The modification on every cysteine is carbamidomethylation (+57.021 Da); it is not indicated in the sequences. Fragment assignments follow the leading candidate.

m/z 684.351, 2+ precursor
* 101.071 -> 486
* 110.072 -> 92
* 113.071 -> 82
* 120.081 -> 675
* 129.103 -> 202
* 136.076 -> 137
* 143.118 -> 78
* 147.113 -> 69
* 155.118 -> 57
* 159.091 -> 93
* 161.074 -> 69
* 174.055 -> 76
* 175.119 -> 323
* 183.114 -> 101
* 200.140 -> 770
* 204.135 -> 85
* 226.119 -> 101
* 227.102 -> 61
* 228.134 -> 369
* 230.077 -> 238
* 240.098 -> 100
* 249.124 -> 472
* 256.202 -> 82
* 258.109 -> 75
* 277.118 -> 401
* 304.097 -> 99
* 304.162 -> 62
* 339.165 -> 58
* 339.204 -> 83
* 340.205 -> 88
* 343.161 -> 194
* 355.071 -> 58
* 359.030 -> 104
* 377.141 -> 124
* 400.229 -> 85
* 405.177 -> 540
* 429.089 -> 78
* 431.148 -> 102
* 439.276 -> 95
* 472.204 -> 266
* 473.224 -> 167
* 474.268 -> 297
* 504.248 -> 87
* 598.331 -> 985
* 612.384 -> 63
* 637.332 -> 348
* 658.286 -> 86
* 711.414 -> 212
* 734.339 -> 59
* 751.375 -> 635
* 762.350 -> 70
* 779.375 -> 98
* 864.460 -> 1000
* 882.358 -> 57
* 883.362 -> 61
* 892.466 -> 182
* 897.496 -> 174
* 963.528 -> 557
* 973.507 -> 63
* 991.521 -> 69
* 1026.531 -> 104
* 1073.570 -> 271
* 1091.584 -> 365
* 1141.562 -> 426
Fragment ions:
m/z 175.119: y1 +R
m/z 304.162: y2 +E
m/z 474.268: y4 +GL
m/z 637.332: y5 +Y
m/z 751.375: y6 +N
m/z 864.460: y7 +L
m/z 963.528: y8 +V
m/z 1091.584: y9 +Q
m/z 277.118: b2 +FE
m/z 405.177: b3 +Q
m/z 504.248: b4 +V
m/z 1073.570: y9-H2O
m/z 249.124: a2
m/z 200.140: internal QV-CO
m/z 228.134: internal QV
m/z 240.098: internal EQ-H2O
m/z 258.109: internal EQ
m/z 101.071: imm Q
m/z 120.081: imm F
m/z 136.076: imm Y
Match: FEQVLNYGLER - confident
PTMs: none
Formula: C62H94N16O19
Calculated monoisotopic mass: 1366.6881 Da
Precursor neutral mass: 1366.687 Da

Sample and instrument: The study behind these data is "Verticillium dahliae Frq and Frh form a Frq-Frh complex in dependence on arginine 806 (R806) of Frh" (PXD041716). Sample origin: Verticillium dahliae JR2. Recorded for this sample: strain: JR2; material: mycelium; medium: simulated xylem medium; time: 2 days; extract: GFP pull-down eluate. The protein sample was treated with trypsin for digestion. Instrument of acquisition: Q Exactive HF. Peaks come from MaxQuant's processed lists, in which most multiply charged fragments are given as 1+.